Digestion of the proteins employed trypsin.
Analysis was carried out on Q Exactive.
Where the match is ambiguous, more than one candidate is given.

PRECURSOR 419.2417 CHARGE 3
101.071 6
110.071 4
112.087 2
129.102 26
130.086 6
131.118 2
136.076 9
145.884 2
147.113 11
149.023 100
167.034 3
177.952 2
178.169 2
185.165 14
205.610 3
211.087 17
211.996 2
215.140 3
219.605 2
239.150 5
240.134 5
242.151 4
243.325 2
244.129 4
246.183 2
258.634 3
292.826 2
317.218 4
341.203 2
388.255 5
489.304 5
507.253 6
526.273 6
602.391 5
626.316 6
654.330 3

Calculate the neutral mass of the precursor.
The m/z less the proton mass (1.00728), all multiplied by 3, is 1254.703 Da.

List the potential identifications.
SNRPAQLTAAVK 99%

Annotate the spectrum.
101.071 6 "Imm-Q"
110.071 4 "none"
112.087 2 "Imm-R-NH3"
129.102 26 "y1-H2O"
130.086 6 "y1-NH3"
131.118 2 "none"
136.076 9 "none"
145.884 2 "none"
147.113 11 "y1"
149.023 100 "none"
167.034 3 "none"
177.952 2 "none"
178.169 2 "none"
185.165 14 "none"
205.610 3 "none"
211.087 17 "none"
211.996 2 "none"
215.140 3 "none"
219.605 2 "b4-NH3++"
239.150 5 "none"
240.134 5 "none"
242.151 4 "none"
243.325 2 "none"
244.129 4 "none"
246.183 2 "y2"
258.634 3 "none"
292.826 2 "none"
317.218 4 "y3"
341.203 2 "none"
388.255 5 "y4"
489.304 5 "y5"
507.253 6 "none"
526.273 6 "b5"
602.391 5 "y6"
626.316 6 "none"
654.330 3 "b6"

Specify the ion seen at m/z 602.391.
m/z 602.391 is y6: the last 6 residues (LTAAVK), charge 1+.

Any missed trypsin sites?
None were missed.